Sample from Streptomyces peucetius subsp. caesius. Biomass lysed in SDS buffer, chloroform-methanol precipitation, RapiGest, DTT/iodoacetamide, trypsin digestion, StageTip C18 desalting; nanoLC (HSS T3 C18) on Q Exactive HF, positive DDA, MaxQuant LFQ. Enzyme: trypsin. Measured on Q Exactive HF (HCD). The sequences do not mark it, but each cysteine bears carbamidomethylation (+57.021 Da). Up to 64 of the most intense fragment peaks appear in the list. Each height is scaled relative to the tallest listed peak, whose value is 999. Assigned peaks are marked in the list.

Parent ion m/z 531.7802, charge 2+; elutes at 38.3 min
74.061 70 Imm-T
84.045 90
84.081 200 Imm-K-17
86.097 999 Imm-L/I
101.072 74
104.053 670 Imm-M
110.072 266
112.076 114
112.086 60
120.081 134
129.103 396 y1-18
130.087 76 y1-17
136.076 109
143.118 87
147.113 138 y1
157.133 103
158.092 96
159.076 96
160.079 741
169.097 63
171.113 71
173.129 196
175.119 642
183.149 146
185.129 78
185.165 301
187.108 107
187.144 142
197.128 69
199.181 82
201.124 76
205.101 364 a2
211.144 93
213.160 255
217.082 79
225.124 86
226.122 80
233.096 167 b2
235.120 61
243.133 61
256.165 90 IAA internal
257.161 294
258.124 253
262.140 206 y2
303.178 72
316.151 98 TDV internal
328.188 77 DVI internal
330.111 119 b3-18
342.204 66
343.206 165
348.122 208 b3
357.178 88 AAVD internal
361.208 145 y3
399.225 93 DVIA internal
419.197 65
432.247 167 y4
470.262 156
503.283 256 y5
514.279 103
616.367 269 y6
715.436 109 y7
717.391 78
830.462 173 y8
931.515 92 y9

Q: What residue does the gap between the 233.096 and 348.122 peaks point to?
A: Observed 115.026, residue mass 115.027, matched to aspartate (D).

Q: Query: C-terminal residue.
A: K, that is, lysine.

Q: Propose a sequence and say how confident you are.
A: MTDVIAAVDK [0.99]

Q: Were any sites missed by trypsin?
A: Zero missed sites.